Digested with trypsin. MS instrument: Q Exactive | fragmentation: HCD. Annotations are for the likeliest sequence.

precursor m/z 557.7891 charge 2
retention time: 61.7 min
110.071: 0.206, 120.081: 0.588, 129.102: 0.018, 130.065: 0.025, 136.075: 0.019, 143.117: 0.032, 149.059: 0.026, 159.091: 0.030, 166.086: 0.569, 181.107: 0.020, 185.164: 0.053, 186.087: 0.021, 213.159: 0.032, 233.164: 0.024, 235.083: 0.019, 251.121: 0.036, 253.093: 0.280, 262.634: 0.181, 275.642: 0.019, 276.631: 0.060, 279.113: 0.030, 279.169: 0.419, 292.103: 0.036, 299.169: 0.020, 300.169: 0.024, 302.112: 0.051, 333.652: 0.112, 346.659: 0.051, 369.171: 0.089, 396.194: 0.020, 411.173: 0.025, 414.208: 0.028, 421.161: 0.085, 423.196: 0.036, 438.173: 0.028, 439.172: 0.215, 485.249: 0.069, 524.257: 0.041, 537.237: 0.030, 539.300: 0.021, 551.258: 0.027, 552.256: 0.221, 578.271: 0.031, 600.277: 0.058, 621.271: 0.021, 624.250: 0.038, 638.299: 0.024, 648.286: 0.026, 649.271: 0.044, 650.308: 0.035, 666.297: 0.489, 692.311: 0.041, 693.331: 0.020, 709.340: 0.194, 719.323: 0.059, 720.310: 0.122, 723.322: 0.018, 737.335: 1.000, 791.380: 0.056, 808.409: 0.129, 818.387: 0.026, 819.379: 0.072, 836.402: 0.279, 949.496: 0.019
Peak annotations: 166.086: y1+ +F; 279.169: y2+ +L; 253.093: b2+ +HD; 439.172: b3+ +W; 552.256: b4+ +L; 276.631: b4++; 666.297: b5+ +N; 333.652: b5++; 737.335: b6+ +A; 369.171: b6++; 836.402: b7+ +V; 235.083: b2-H2O+; 421.161: b3-H2O+; 648.286: b5-H2O+; 649.271: b5-NH3+; 719.323: b6-H2O+; 720.310: b6-NH3+; 818.387: b7-H2O+; 819.379: b7-NH3+; 411.173: a3+; 524.257: a4+; 638.299: a5+; 709.340: a6+; 808.409: a7+; 185.164: internal VL-CO; 186.087: internal NA; 213.159: internal VL; 299.169: internal LNA; 300.169: internal WL; 302.112: internal DW; 485.249: internal WLNA; 110.071: imm H; 120.081: imm F; 159.091: imm W
Peptide call: HDWLNAVLF
Match probability: 99%
Modified residues: none
Mass error: +2.6 ppm
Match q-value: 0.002
Observed mass: 1113.564 Da
Cleavage: one end was not made by the enzyme
Residues whose order the peaks leave open: H1-D2